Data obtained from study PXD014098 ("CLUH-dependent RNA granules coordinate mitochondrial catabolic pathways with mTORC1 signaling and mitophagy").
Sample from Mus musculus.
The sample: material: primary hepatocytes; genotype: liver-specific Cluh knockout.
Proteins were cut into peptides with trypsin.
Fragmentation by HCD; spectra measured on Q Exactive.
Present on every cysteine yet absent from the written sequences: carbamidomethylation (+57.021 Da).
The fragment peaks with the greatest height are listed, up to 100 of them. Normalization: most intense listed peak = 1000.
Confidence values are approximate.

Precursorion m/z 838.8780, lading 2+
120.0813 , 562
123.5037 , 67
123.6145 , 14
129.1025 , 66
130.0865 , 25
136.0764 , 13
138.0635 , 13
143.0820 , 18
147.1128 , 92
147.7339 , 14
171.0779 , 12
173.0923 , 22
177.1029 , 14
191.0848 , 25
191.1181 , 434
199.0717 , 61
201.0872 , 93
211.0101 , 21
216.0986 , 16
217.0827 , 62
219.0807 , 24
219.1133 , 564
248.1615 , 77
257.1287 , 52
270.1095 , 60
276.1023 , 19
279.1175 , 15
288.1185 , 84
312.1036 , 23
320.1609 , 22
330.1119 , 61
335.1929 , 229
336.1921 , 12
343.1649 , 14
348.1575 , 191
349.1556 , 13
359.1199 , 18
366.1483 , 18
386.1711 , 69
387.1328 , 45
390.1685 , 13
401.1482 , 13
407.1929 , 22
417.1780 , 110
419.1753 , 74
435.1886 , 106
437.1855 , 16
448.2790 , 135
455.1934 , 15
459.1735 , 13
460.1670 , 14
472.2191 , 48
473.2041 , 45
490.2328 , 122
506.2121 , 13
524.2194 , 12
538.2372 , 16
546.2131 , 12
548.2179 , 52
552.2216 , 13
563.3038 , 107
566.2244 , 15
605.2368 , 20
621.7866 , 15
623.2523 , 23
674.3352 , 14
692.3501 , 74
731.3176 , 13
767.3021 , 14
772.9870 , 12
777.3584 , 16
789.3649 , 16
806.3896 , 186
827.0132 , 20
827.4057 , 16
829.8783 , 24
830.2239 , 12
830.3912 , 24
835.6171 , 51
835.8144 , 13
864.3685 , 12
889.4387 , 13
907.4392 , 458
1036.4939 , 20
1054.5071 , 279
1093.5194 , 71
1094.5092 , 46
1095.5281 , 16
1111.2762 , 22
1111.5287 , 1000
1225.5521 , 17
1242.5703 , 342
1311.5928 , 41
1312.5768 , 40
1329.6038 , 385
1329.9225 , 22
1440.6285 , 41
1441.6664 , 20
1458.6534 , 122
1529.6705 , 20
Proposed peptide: FAESMGFTNEDLSTK (near certain, 99%)
Precursor mass error: +0.9 ppm
Bonds covered: 14 of 14
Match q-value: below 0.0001
Precursor neutral mass: 1675.741 Da
Stretches of unproven order: none
Peak assignments: 147.11 is y(1) | 248.16 is y(2) | 335.19 is y(3) | 448.28 is y(4) | 563.30 is y(5) | 692.35 is y(6) | 806.39 is y(7) | 907.44 is y(8) | 1054.51 is y(9) | 1111.53 is y(10) | 1242.57 is y(11) | 621.79 is y(11) 2+ | 1329.60 is y(12) | 1458.65 is y(13) | 1529.67 is y(14) | 219.11 is b(2) | 348.16 is b(3) | 435.19 is b(4) | 566.22 is b(5) | 623.25 is b(6) | 129.10 is y(1)-H2O | 130.09 is y(1)-NH3 | 674.34 is y(6)-H2O | 789.36 is y(7)-NH3 | 889.44 is y(8)-H2O | 1036.49 is y(9)-H2O | 1093.52 is y(10)-H2O | 1094.51 is y(10)-NH3 | 1225.55 is y(11)-NH3 | 1311.59 is y(12)-H2O | 1312.58 is y(12)-NH3 | 1440.63 is y(13)-H2O | 417.18 is b(4)-H2O | 548.22 is b(5)-H2O | 605.24 is b(6)-H2O | 191.12 is a(2) | 320.16 is a(3) | 407.19 is a(4) | 538.24 is a(5) | 829.88 is prec-H2O 2+ | 173.09 is int(AE-CO) | 191.08 is int(SM-CO) | 199.07 is int(ES-H2O) | 201.09 is int(AE) | 216.10 is int(TN) | 217.08 is int(ES) | 219.08 is int(SM) | 270.11 is int(AES-H2O) | 276.10 is int(SMG) | 288.12 is int(AES) | 359.12 is int(NED) | 437.19 is int(MGFT) | 460.17 is int(TNED) | 120.08 is immonium F